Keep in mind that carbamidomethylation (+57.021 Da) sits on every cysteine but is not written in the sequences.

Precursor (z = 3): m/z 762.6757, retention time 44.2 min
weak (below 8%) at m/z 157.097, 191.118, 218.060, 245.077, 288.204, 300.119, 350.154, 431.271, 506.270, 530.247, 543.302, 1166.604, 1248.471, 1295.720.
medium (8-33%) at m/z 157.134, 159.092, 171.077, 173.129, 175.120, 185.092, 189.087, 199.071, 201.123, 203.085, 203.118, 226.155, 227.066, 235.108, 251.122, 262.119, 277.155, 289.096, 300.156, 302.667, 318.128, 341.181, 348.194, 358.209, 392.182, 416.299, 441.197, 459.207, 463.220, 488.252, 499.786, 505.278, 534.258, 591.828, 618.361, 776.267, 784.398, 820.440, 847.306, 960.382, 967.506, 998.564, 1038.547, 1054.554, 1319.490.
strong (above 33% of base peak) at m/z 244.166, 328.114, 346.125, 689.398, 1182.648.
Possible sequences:
1) YDEAHCALCGAAFMALFNPK	99%
Modifications: only the fixed ones
Molecular formula: C101H148N26O29S3
Intensity explained: 31%
Backbone bonds with an ion: 12 of 19
Protein: Synaptotagmin protein 4 (A0A068Y6M1)
Location: 113-132
Assignments: 244.166 is y2; 358.209 is y3; 505.278 is y4; 618.361 is y5; 689.398 is y6; 820.440 is y7; 967.506 is y8; 1038.547 is y9; 1166.604 is y11; 776.267 is b6; 847.306 is b7; 960.382 is b8; 1248.471 is b11; 226.155 is y2-H2O; 341.181 is y3-NH3; 488.252 is y4-NH3; 289.096 is internal CGA; 350.154 is internal AFM

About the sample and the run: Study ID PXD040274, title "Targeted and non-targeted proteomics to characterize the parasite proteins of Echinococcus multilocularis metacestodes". The sample originates from Echinococcus multilocularis. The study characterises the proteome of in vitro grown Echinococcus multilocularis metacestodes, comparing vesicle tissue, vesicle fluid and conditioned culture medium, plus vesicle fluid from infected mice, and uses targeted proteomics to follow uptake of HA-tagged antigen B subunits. Recorded for this sample: material: metacestode vesicle tissue; method: nanoLC C18, Q Exactive, data-dependent label-free. Protease used: trypsin. Fragmentation used: HCD.